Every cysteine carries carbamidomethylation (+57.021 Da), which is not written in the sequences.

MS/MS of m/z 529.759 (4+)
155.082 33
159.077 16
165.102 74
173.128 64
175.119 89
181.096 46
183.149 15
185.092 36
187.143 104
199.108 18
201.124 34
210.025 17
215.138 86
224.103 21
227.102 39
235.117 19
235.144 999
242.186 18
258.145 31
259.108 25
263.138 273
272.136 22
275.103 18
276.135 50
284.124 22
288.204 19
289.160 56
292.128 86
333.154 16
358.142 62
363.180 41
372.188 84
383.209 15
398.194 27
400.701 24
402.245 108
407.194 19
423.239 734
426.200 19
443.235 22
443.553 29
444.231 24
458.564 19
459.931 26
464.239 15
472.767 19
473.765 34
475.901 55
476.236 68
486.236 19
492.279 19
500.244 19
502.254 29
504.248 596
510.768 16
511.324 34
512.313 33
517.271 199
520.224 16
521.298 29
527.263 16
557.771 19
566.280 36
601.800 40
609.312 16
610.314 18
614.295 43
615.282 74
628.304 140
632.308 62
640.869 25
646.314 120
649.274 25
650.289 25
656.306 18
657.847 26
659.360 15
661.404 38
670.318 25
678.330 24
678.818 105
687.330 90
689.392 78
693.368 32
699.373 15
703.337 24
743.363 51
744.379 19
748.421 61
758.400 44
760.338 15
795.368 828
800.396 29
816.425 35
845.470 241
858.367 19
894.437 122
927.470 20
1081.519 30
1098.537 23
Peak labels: 175.119 [y1+ +R], 289.160 [y2+ +N], 402.245 [y3+ +L], 517.271 [y4+ +D], 646.314 [y5+ +E], 743.363 [y6+ +P], 372.188 [y6++], 800.396 [y7+ +G], 400.701 [y7++], 614.295 [y16+++], 276.135 [b2+ +FQ], 333.154 [b3+ +G], 502.254 [b8++], 566.280 [b9++ +Q], 601.800 [b10++ +A], 687.330 [b12++ +NG], 458.564 [b12+++], 272.136 [y2-NH3+], 500.244 [y4-NH3+], 628.304 [y5-H2O+], 363.180 [y6-H2O++], 259.108 [b2-NH3+], 557.771 [b9-NH3++], 678.330 [b12-H2O++], 678.818 [b12-NH3++]
Proposed peptide: FQGIKHEYQANGPEDLNR (confidence 99%)
Modifications: none | Calculated monoisotopic mass: 2115.0134 Da | Share of listed intensity explained: 20% | Organism: Cricetulus griseus | Neutral mass: 2115.007 Da | Order not shown by the fragments: F1-Q2, I4-Y8
Probable second peptide in the scan: YVYQPMEK/2 at m/z 529.25, with 263.138 [b2+], 407.194 [y3+], 426.200 [b3+], 504.248 [y4+], 632.308 [y5+], 795.368 [y6+], 894.437 [y7+]

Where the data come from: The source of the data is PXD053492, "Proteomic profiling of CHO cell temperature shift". The material is from Cricetulus griseus. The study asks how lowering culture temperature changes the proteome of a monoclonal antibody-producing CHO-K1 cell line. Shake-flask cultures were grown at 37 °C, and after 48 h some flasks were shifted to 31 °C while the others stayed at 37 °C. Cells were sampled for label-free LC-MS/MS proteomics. Recorded for this sample: strain: CHO-K1 (monoclonal antibody producing); material: cells; medium: SFM-II; treatment: 37 °C (no shift). The digesting enzyme was trypsin. Fragmentation was carried out by HCD, with Orbitrap Eclipse as the instrument.